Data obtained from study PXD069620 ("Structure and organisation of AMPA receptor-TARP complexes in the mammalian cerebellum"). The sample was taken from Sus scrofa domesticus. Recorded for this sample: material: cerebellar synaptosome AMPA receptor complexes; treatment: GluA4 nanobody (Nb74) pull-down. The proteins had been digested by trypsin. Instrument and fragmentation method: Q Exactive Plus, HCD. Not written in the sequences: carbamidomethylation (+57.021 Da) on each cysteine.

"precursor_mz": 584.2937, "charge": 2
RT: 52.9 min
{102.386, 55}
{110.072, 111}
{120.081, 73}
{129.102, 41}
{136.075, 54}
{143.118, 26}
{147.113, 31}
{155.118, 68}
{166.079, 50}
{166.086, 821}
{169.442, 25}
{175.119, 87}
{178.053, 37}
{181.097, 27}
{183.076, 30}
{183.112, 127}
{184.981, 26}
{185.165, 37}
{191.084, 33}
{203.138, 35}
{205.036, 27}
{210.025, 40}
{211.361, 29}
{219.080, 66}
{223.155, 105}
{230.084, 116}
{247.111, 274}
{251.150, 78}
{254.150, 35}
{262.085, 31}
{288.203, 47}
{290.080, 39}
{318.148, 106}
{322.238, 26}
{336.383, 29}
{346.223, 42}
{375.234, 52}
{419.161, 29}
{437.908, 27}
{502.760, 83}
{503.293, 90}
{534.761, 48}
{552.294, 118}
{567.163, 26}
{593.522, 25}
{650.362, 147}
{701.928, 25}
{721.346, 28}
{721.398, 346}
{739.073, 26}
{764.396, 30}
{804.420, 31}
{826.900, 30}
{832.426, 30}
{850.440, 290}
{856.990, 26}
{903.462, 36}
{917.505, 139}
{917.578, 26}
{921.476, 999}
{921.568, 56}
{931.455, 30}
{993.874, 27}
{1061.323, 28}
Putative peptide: VM[Oxidation]AEAFQSLR - confident, 99%
Intensity explained: 54%
Peak annotations: immonium F (120.081) | y1 (175.119) | b2-CH4SO (183.112) | internal-M[Oxidation]A-CO (191.084) | internal-M[Oxidation]A (219.080) | b2 (247.111) | b3-CH4SO (254.150) | y2 (288.203) | b3 (318.148) | y3 (375.234) | internal-M[Oxidation]AEA (419.161) | y9-CH4SO²⁺ (502.760) | y4 (503.293) | y9²⁺ (534.761) | p-CH4SO²⁺ (552.294) | y5 (650.362) | y6 (721.398) | y7-H2O (832.426) | y7 (850.440) | y8-H2O (903.462) | y8 (921.476)